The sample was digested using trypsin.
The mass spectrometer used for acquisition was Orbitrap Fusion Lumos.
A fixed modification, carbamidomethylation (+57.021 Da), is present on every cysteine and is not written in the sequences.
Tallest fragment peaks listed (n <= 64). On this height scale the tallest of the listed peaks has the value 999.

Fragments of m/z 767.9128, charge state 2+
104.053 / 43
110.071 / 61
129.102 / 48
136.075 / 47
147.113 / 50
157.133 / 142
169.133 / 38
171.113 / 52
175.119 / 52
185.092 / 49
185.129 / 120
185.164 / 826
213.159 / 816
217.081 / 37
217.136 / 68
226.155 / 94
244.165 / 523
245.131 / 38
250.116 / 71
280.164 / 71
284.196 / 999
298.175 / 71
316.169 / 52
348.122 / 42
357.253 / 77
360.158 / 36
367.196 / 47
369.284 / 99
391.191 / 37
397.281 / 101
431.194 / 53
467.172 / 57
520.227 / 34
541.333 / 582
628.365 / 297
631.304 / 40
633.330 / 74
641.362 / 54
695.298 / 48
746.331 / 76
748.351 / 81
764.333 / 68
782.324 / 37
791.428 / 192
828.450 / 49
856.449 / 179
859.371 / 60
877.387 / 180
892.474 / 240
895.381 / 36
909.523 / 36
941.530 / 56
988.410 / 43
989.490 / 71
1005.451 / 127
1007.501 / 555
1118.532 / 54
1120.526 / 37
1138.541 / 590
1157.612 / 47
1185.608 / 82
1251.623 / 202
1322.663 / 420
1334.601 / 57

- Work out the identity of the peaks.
  147.113  y1 +K
244.165  y2 +P
541.333  y5 +PSL
628.365  y6 +S
791.428  y7 +Y
892.474  y8 +T
1007.501  y9 +D
1138.541  y10 +M
1251.623  y11 +L
1322.663  y12 +A
213.159  b2 +IV
284.196  b3 +A
397.281  b4 +L
129.102  y1-H2O
226.155  y2-H2O
989.490  y9-H2O
1120.526  y10-H2O
185.164  a2
369.284  a4
157.133  AL-CO internal
171.113  VA internal
185.092  SP internal
185.129  AL internal
217.081  DT internal
217.136  LM-CO internal
245.131  LM internal
280.164  PSL-H2O internal
298.175  PSL internal
316.169  ALM internal
348.122  MDT internal
360.158  LMD internal
431.194  ALMD internal
104.053  immonium M
136.075  immonium Y

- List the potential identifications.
  IVALMDTYSPSLPK
Assignment confidence: 99%

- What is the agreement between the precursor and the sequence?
  Error in ppm: -0.1 (calculated m/z 767.9129).

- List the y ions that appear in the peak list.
  y1, y2, y5, y6, y7, y8, y9, y10, y11 and y12.